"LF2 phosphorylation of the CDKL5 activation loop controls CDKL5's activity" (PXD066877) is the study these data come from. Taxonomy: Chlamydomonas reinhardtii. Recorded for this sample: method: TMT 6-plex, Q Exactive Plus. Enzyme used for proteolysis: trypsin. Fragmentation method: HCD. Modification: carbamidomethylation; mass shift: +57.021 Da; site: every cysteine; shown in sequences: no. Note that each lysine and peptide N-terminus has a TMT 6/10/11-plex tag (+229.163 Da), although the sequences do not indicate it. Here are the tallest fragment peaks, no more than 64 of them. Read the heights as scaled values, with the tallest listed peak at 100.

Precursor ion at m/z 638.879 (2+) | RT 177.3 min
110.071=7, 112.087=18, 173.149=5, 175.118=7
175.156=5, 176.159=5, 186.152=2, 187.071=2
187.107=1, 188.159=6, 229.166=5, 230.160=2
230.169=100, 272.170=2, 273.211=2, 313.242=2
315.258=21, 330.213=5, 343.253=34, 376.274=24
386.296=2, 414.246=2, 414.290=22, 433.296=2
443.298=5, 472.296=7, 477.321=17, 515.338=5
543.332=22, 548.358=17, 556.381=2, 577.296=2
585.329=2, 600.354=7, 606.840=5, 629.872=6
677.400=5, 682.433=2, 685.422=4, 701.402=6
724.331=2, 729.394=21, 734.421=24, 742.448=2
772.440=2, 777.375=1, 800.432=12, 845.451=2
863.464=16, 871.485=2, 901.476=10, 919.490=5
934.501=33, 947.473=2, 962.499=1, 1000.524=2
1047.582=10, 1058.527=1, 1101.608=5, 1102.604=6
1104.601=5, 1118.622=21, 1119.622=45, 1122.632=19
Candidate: LAEGEATK (confidence 99%)
Molecular formula: C50[13C]8H99N11[15N]2O18; Calculated monoisotopic mass: 1275.7440 Da; Bond coverage: 7 of 7; From protein: Cilia- and flagella-associated protein 53 (CFAP53, A8IRJ7); Organism: Chlamydomonas reinhardtii; Order taken from the database: none
Peaks accounted for: int(EG) (187.071), cleaved tag (230.169), a1 (315.258), b1 (343.253), y1 (376.274), a2 (386.296), b2 (414.290), y2 (477.321), a3 (515.338), b3 (543.332), y3 (548.358), b4 (600.354), p-H2O^2 (629.872), y4 (677.400), a5 (701.402), b5 (729.394), y5 (734.421), a6 (772.440), b6 (800.432), y6-H2O (845.451), y6 (863.464), b7 (901.476), y7 (934.501)